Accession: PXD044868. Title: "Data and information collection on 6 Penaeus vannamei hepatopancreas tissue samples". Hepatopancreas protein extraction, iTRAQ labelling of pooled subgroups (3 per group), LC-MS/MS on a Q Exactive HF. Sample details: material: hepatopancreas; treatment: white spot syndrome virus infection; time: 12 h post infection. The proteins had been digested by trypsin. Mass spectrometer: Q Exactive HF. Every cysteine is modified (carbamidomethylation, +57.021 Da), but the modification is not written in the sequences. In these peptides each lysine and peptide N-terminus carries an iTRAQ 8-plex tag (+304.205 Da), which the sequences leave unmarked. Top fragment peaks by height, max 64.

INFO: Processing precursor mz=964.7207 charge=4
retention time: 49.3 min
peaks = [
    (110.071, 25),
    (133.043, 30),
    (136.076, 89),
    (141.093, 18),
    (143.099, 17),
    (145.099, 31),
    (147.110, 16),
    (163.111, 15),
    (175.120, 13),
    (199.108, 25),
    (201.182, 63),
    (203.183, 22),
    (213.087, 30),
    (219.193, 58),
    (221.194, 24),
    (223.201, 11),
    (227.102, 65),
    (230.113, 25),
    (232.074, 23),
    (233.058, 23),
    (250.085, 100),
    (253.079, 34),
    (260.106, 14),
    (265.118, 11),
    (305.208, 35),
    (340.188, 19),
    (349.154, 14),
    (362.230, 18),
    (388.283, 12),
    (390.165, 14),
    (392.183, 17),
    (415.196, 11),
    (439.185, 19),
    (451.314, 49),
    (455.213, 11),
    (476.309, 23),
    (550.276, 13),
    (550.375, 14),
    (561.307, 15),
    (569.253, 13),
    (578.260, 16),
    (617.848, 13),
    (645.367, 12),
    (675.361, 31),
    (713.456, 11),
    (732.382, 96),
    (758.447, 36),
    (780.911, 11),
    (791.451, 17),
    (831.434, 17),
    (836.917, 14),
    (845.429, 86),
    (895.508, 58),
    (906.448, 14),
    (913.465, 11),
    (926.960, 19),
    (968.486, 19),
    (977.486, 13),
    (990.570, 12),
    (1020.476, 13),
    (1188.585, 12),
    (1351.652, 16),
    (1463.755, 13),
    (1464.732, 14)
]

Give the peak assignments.
y2: 250.085
y3: 349.154
y7: 1188.585
y8: 1351.652
y9: 1464.732
b1: 362.230
b3: 645.367
b4: 758.447
b5: 895.508
b7++: 561.307
b8++: 617.848
b9++: 675.361
b10: 1463.755
b10++: 732.382
b11++: 780.911
b12++: 845.429
b13++: 926.960
b14++: 977.486
y2-H2O: 232.074
b12-NH3++: 836.917
b14-H2O++: 968.486
internal-TP: 199.108
internal-PD: 213.087
internal-PE: 227.102
internal-VC: 260.106
internal-YT: 265.118
internal-PEI: 340.188
internal-PEY: 390.165
internal-PDPE: 439.185
internal-PEID: 455.213
internal-PEIDN: 569.253
imm(H): 110.071
imm(C(cam)): 133.043
imm(Y): 136.076

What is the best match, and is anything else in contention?
GPWIHPEIDNPEYTPDPEIYKYDEVCA - high